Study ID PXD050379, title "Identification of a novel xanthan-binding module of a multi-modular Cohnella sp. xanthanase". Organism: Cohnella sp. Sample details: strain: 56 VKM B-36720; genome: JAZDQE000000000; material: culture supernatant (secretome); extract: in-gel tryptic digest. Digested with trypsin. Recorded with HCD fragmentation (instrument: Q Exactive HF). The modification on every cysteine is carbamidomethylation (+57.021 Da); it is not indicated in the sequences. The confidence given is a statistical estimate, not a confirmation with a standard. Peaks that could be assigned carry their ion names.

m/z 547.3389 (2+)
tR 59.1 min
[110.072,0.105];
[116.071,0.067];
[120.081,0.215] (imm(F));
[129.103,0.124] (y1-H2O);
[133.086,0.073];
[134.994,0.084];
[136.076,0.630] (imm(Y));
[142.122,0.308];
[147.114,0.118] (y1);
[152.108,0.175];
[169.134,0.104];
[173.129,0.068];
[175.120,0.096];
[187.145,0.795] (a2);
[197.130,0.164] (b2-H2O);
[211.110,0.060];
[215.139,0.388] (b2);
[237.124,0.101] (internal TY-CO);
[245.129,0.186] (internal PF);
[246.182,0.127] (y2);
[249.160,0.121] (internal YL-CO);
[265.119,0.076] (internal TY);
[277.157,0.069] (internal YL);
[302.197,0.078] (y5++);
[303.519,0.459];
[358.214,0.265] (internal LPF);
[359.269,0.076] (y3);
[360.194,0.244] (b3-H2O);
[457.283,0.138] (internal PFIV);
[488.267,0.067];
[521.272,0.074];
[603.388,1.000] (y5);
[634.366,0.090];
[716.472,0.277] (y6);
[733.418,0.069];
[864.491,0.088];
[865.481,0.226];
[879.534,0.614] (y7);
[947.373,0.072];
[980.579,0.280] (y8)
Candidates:
1. LTYLPFIVK - secure, 99%
Calculated mass: 1092.6583 Da | Matched intensity: 73% | Order not shown by the fragments: P5-F6